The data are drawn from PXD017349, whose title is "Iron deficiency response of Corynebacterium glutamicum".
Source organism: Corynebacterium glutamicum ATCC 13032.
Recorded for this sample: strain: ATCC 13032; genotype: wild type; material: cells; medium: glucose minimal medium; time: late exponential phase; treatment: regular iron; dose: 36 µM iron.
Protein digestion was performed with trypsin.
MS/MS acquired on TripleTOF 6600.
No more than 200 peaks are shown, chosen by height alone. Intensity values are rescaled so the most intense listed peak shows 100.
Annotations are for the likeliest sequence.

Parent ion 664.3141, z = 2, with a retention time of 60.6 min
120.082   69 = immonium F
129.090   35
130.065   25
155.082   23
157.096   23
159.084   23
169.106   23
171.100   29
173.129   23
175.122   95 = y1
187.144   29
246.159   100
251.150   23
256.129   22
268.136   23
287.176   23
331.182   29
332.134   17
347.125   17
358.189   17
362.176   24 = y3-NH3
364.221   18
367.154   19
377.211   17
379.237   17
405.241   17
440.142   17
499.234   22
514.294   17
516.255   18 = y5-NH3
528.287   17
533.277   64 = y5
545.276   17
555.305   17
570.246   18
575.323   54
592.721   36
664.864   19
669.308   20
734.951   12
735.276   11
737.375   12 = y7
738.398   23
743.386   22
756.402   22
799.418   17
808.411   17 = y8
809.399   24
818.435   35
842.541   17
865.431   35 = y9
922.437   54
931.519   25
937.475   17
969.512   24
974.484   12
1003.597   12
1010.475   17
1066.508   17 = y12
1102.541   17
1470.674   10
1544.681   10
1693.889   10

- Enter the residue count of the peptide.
  It contains 15 residues.

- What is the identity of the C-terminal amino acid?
  R (arginine).

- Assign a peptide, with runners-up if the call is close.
  GGFGSGGAGFPGGFR [very strong, 99%]

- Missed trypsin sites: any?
  None were missed.

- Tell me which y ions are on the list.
  y1, y5, y7, y8, y9 and y12.

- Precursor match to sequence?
  The calculated m/z comes out at 664.3125, for an error of +2.3 ppm.